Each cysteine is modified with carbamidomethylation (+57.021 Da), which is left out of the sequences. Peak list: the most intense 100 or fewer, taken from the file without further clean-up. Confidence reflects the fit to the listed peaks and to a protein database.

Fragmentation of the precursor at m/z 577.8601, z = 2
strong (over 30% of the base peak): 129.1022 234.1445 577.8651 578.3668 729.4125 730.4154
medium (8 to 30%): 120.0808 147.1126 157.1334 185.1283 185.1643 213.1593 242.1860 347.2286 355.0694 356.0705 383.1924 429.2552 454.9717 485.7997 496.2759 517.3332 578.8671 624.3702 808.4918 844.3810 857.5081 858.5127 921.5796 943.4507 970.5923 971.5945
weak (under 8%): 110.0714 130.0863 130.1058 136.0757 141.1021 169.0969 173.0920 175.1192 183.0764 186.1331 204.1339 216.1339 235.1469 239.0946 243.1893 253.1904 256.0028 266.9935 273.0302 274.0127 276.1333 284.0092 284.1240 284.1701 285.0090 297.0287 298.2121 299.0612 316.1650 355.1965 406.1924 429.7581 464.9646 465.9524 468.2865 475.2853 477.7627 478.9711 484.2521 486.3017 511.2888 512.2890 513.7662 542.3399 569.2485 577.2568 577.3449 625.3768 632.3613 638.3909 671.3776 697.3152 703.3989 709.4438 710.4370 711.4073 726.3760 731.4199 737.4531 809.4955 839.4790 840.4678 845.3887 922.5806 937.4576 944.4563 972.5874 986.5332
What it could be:
1) AIIKPDAVISK [0.99]
Mods: none; Calculated monoisotopic mass: 1153.7071 Da; Mass error: -1.2 ppm; Explained intensity: 55%; Bonds covered: 9 of 10; Source protein: Thioredoxin domain-containing protein 3 (NME8, Q8N427); Position in protein: 158-168; Protein's organism: Homo sapiens; Observed mass: 1153.706 Da
Ion assignments:
  129.1022 y1-18
  130.0863 y1-17
  130.1058 y1-18+i
  147.1126 y1
  157.1334 a2
  185.1283 b2
  185.1643 internal-VI-28
  186.1331 b2+i
  213.1593 internal-VI
  216.1339 y2-18
  234.1445 y2
  235.1469 y2+i
  242.1860 internal-IK
  243.1893 internal-IK+i
  284.1240 internal-PDA
  298.2121 b3
  347.2286 y3
  383.1924 internal-PDAV
  429.2552 y8(2+)
  429.7581 y8(2+)+i
  485.7997 y9(2+)
  486.3017 y9(2+)+i
  496.2759 internal-PDAVI
  517.3332 y5
  542.3399 y10(2+)
  632.3613 y6
  638.3909 b6
  711.4073 y7-18
  729.4125 y7
  730.4154 y7+i
  731.4199 y7+2i
  808.4918 b8
  809.4955 b8+i
  857.5081 y8
  858.5127 y8+i
  921.5796 b9
  922.5806 b9+i
  970.5923 y9
  971.5945 y9+i

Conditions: The sample was prepared from Homo sapiens. For these spectra the fragmentation method was HCD.